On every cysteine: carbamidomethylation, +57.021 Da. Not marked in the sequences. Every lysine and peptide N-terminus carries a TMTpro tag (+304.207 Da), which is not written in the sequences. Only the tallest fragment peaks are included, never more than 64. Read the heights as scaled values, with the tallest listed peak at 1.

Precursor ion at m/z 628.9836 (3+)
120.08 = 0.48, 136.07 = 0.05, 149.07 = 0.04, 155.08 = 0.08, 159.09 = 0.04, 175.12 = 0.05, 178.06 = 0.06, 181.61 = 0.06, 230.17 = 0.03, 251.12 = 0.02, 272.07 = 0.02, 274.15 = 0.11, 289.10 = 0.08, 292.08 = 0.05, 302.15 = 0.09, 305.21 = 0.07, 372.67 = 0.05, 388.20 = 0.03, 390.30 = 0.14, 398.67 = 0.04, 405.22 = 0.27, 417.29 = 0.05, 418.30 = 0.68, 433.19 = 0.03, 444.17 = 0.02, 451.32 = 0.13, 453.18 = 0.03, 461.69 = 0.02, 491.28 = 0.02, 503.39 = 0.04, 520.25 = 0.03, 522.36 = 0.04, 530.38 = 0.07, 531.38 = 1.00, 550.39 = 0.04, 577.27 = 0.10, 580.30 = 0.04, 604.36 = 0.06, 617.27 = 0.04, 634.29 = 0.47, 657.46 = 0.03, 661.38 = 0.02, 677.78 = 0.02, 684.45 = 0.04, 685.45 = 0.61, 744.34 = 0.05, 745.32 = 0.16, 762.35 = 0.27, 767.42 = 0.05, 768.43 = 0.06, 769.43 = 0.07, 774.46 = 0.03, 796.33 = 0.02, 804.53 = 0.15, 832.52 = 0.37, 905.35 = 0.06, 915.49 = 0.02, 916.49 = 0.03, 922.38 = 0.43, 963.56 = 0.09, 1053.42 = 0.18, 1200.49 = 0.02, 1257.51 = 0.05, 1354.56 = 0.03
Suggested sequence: IIPGFMCQGGDFT[-18.0106]R
Match probability: 0.90
Modifications: dehydration on T13; Elemental formula: C78[13C]7H130N20[15N]2O22S2; Calculated monoisotopic mass: 1883.9347 Da; Mass error: -3.0 ppm; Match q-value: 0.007; Observed mass: 1883.929 Da; Order taken from the database: F12-T13
Fragment ions:
120.08	immonium F
155.08	int(PG)
175.12	y(1)
289.10	int(CQ)
292.08	int(MC)
302.15	int(PGF)
305.21	intact tag
372.67	y(7)-18^2
388.20	y(3)-17
390.30	a(1)
405.22	y(3)
418.30	b(1)
433.19	int(PGFM)
453.18	y(8)-17^2
461.69	y(8)^2
503.39	a(2)
520.25	y(4)
531.38	b(2)
577.27	y(5)
617.27	y(6)-17
634.29	y(6)
657.46	a(4)
677.78	y(12)^2
685.45	b(4)
744.34	y(7)-18
745.32	y(7)-17
762.35	y(7)
804.53	a(5)
832.52	b(5)
905.35	y(8)-17
922.38	y(8)
963.56	b(6)
1053.42	y(9)
1200.49	y(10)
1257.51	y(11)
1354.56	y(12)

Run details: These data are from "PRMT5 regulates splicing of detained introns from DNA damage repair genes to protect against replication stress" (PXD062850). Sampled organism(s): Homo sapiens. Digested with trypsin. Fragmentation by HCD; spectra measured on Orbitrap Eclipse.